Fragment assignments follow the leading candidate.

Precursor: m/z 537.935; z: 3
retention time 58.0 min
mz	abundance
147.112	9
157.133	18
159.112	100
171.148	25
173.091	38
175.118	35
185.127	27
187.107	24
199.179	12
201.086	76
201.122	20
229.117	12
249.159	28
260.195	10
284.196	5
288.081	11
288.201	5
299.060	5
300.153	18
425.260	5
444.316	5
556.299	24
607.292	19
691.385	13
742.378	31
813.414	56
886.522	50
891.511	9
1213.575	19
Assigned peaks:
mz,ion
175.118,y(1)
288.201,y(2)
425.260,y(3)
556.299,y(4)
742.378,y(5)
813.414,y(6)
1213.575,y(10)
607.292,y(10)++
201.086,b(2)
300.153,b(3)
173.091,a(2)
157.133,internal-IA-CO
185.127,internal-IA
201.122,internal-EV-CO
229.117,internal-EV
288.081,internal-GDD
Peptide candidates:
* AEVVGDDIAWMHLR | 99%
Formula: C71H110N20O21S | Calculated monoisotopic mass: 1610.7875 Da | Bonds covered: 9 of 13 | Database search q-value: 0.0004 | Order not fixed by the main ion series: A1-E2, G5-I8

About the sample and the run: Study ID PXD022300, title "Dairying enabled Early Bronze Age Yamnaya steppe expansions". The sample: organism: Homo sapiens; material: dental calculus (ancient). Protein cleavage by trypsin. Recorded on Q Exactive HF.